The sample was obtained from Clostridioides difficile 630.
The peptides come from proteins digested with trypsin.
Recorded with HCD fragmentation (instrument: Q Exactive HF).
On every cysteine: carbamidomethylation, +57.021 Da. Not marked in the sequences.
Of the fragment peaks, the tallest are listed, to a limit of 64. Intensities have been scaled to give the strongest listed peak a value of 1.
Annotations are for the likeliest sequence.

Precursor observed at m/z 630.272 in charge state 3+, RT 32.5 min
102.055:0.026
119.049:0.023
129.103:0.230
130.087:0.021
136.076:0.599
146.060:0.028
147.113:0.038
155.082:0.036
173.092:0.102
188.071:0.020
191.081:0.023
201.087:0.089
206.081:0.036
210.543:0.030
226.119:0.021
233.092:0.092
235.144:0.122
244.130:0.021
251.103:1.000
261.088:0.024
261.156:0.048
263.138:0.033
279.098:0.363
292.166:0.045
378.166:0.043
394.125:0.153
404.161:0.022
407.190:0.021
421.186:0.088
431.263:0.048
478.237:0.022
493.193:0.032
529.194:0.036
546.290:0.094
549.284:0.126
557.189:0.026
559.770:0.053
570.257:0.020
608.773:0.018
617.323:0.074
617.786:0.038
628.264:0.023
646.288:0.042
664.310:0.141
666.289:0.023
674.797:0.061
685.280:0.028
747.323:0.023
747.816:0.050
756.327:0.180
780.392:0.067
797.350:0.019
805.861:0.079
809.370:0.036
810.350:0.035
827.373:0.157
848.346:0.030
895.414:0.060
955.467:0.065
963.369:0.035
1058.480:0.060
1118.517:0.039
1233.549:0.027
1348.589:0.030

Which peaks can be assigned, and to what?
129.103 is y1-H2O | 130.087 is y1-NH3 | 136.076 is imm. Y | 147.113 is y1 | 235.144 is internal-YV-CO | 244.130 is y2-NH3 | 251.103 is a2 | 261.088 is b2-H2O | 261.156 is y2 | 263.138 is internal-YV | 279.098 is b2 | 292.166 is internal-YK | 378.166 is b3 | 394.125 is internal-YDD | 404.161 is y3-NH3 | 407.190 is internal-DYK | 421.186 is y3 | 478.237 is y7++ | 493.193 is internal-VYDD | 549.284 is y4 | 557.189 is internal-YDDY | 559.770 is y8++ | 570.257 is internal-DYKY | 608.773 is y9-NH3++ | 664.310 is y5 | 666.289 is y10-NH3++ | 674.797 is y10++ | 747.323 is y11-H2O++ | 747.816 is y11-NH3++ | 756.327 is y11++ | 797.350 is y12-NH3++ | 805.861 is y12++ | 810.350 is y6-NH3 | 827.373 is y6 | 955.467 is y7 | 1233.549 is y9 | 1348.589 is y10

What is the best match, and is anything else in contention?
DYVYDDYKYN[Deamidated]KCNK (99%)